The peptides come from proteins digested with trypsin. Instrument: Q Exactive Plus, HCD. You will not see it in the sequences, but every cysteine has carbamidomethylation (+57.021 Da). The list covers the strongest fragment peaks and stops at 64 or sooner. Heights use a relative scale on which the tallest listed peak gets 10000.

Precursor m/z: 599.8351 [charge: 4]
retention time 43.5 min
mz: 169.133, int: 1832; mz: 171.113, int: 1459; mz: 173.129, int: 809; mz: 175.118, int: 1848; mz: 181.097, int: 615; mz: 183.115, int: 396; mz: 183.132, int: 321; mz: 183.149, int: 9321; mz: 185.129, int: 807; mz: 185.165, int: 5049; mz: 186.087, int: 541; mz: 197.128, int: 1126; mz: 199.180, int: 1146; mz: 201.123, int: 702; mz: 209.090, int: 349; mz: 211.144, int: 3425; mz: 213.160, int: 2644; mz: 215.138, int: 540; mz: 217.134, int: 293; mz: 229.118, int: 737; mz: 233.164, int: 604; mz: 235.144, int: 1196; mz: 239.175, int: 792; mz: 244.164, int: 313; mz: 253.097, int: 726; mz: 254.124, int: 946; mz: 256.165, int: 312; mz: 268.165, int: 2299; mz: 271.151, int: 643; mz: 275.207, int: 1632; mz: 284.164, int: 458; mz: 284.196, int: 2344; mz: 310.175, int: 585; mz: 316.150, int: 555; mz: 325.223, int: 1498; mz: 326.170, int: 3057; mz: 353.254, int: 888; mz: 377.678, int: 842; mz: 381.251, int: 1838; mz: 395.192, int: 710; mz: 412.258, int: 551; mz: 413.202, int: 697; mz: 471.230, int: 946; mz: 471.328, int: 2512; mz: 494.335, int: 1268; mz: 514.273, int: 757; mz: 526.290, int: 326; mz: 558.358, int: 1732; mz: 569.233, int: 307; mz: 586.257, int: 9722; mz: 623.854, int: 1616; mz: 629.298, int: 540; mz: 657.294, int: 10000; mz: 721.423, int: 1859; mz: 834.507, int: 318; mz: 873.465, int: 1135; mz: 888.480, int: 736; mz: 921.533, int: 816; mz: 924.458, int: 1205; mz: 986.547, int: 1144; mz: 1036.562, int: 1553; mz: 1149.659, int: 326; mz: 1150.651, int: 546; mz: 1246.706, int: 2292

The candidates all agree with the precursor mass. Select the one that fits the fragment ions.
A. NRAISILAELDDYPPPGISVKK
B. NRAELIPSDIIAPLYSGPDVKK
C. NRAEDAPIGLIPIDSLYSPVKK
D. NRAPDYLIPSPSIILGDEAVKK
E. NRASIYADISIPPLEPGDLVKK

C, NRAEDAPIGLIPIDSLYSPVKK.

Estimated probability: 99%
Interpreted peaks:
b6	657.29
b5	586.26
internal PID	326.17
y4	471.33
internal IGL	284.20
internal PIG	268.17
y11	1246.71
y6	721.42
internal PIGL	381.25
y5	558.36
y2	275.21
y11^2	623.85
y9	1036.56
internal PVK	325.22
internal PIGLI	494.34
b9	924.46
b2-NH3	254.12
b4	471.23
b7^2	377.68
y8	921.53
internal PIDS	413.20
b2	271.15
internal IDS	316.15
internal SPVK	412.26
a6	629.30
y10	1149.66
internal PIDSL	526.29
y7	834.51
b5-NH3	569.23